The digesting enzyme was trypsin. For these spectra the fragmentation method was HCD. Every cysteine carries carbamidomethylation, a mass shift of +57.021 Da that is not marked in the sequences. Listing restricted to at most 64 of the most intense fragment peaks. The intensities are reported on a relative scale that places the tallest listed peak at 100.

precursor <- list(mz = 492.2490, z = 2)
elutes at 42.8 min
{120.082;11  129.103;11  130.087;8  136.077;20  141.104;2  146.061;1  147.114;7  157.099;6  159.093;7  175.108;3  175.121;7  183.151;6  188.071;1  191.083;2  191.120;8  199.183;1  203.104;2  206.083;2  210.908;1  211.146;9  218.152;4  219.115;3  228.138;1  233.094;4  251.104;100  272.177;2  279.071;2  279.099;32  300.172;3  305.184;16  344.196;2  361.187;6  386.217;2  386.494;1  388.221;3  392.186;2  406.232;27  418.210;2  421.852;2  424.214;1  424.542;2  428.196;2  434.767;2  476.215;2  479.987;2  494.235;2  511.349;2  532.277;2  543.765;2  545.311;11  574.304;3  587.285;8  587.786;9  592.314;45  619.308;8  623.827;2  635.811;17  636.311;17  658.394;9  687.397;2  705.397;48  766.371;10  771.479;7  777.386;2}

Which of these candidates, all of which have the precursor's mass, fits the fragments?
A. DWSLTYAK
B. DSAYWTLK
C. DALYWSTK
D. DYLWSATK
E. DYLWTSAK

E - DYLWTSAK. Matching the b and y ions to the spectrum gives 2 for A, 1 for B, 1 for C, 6 for D and 8 for E.

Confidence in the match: 99%
Fragment assignments: 129.103 y1-H2O; 130.087 y1-NH3; 136.077 imm. Y; 147.114 y1; 159.093 imm. W; 218.152 y2; 251.104 a2; 272.177 internal LW-CO; 279.099 b2; 300.172 internal LW; 305.184 y3; 344.196 y6-H2O²⁺; 388.221 y4-H2O; 392.186 b3; 406.232 y4; 574.304 y5-H2O; 592.314 y5; 705.397 y6